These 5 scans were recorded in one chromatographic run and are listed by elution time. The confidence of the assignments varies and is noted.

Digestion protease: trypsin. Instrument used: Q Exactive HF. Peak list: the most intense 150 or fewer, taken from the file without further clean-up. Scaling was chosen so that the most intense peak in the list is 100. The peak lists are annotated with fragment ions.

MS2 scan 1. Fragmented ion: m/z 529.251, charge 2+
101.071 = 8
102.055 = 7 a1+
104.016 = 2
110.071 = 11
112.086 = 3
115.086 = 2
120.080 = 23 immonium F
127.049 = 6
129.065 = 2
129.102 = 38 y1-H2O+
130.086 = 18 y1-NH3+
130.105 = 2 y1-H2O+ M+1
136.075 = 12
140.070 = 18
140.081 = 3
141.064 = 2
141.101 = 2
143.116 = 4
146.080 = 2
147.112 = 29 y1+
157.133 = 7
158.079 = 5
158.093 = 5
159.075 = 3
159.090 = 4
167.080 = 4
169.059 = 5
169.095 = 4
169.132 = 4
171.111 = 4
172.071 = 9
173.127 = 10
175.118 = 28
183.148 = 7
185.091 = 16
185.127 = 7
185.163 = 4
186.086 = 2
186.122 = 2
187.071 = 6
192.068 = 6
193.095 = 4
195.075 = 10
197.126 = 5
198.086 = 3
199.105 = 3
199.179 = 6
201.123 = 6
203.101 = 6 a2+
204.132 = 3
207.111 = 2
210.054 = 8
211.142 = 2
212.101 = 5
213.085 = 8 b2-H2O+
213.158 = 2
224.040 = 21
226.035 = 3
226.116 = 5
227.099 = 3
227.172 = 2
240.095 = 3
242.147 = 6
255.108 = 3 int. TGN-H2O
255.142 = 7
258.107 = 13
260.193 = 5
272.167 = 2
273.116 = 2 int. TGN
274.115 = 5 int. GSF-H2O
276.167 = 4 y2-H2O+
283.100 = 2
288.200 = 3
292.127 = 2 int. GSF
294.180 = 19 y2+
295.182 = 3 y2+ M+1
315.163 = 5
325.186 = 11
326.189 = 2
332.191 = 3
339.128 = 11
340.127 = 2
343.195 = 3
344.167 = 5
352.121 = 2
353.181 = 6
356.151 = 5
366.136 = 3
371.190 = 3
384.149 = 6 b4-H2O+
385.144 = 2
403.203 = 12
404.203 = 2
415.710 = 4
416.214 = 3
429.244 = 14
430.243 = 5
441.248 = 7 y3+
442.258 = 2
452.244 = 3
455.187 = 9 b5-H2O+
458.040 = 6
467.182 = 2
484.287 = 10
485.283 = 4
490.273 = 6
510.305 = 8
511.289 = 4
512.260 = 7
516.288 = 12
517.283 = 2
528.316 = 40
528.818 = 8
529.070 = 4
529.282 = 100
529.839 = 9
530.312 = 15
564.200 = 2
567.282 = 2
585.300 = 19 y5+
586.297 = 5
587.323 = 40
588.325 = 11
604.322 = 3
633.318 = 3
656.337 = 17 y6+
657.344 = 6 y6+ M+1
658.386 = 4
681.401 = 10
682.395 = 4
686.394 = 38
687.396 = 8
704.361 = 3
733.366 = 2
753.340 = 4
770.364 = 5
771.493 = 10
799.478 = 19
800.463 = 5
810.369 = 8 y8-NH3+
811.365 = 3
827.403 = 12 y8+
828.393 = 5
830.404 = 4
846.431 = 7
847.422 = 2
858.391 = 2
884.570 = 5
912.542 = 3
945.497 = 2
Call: ETGNAGSFFK
Chance of being right: 95%

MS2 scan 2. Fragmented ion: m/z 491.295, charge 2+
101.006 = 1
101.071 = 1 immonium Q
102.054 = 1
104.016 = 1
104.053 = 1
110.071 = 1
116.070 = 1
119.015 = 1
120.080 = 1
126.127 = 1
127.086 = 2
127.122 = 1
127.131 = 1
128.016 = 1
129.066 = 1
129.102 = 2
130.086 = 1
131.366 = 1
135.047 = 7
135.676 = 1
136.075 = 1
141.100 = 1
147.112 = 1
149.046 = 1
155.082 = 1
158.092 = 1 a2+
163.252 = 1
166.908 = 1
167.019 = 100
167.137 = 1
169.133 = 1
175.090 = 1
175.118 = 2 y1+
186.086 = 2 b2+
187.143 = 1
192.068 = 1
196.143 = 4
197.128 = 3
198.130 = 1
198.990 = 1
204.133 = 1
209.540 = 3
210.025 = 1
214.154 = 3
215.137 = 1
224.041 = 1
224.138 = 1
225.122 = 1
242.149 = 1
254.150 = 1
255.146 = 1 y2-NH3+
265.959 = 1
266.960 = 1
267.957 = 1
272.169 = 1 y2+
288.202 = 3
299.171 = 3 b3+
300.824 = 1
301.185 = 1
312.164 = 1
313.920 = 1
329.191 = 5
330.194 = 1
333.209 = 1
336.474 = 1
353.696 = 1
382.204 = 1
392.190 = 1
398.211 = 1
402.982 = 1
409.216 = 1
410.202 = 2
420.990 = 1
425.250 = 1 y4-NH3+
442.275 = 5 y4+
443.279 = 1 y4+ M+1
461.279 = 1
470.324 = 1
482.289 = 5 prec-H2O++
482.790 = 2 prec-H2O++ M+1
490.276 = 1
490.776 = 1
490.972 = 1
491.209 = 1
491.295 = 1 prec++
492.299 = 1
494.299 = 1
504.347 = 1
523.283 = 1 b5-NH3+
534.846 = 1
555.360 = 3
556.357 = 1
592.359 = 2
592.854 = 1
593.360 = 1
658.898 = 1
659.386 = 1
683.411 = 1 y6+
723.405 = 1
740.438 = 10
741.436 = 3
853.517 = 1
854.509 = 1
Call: NAILQGIPR
Chance of being right: 45%

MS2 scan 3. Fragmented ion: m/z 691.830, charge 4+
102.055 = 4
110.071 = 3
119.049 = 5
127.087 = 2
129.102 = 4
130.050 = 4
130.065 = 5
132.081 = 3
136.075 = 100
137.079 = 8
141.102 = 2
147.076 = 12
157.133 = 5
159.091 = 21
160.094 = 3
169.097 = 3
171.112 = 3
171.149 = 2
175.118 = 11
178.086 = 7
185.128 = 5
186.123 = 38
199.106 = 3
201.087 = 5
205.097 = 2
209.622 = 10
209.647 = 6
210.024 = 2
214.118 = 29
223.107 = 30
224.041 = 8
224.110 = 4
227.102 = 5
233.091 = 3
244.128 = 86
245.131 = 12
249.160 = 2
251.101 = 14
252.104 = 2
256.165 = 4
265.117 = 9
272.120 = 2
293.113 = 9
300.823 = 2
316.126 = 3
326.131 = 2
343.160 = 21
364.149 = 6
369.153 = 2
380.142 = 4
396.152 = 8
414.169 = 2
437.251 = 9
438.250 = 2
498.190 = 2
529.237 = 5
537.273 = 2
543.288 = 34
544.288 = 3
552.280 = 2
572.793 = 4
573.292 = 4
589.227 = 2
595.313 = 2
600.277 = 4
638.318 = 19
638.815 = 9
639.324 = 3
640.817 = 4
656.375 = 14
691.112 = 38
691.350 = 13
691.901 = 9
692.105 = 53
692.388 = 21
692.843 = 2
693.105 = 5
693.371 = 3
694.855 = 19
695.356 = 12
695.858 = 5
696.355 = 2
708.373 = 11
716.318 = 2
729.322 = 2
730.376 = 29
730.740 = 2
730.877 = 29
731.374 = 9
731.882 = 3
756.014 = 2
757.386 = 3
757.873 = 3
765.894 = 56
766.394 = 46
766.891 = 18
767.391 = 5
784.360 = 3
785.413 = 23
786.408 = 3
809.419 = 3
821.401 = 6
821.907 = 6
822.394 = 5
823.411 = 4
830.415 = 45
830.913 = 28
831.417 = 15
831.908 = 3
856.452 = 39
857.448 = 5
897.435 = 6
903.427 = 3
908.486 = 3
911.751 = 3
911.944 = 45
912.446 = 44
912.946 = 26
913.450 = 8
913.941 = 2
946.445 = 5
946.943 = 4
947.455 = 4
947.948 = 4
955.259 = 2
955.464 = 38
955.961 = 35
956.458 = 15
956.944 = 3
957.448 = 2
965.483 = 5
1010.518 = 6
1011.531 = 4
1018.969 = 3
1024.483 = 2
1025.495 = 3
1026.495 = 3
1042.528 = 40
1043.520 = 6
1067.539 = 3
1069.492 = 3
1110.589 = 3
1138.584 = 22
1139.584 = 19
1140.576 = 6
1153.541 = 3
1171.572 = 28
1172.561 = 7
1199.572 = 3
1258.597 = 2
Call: not identified

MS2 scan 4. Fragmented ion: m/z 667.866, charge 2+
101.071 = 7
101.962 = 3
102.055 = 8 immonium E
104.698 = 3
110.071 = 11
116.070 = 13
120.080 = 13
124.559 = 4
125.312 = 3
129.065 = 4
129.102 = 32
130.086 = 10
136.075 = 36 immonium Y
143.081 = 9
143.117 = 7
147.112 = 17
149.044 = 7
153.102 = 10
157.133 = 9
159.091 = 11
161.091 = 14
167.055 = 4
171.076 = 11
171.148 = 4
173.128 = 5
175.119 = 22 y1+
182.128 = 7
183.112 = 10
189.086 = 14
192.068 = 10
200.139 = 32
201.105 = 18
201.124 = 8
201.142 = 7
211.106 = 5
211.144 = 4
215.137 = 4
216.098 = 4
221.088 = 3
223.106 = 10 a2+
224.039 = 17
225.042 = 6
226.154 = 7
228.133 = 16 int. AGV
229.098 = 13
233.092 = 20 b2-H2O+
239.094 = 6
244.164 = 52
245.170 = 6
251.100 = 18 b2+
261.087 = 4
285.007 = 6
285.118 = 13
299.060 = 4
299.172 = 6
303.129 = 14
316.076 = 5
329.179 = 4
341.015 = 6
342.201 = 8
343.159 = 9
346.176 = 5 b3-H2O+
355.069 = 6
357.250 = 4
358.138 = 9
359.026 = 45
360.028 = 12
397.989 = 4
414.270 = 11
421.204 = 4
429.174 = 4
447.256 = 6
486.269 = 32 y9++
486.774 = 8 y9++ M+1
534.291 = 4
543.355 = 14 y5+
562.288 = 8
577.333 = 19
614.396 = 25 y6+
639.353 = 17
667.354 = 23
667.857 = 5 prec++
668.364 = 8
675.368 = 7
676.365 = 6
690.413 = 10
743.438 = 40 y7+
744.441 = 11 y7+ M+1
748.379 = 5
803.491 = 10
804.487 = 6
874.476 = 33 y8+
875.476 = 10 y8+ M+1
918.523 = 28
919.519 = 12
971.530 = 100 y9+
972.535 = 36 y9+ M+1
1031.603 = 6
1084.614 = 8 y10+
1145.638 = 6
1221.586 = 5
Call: YSLPMEAGVVLR
Chance of being right: 90%

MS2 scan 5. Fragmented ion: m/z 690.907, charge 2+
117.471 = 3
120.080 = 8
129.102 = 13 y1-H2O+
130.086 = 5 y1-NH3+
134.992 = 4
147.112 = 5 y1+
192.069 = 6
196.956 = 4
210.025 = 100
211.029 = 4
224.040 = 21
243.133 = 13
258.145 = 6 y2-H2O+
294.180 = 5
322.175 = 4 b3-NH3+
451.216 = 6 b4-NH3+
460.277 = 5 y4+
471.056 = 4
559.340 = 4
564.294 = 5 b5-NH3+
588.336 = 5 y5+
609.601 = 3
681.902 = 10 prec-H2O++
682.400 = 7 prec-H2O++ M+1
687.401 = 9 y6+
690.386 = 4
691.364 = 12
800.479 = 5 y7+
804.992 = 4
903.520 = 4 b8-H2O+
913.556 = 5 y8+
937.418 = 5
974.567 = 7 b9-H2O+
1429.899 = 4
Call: QPLELIVQAIEK
Chance of being right: 99%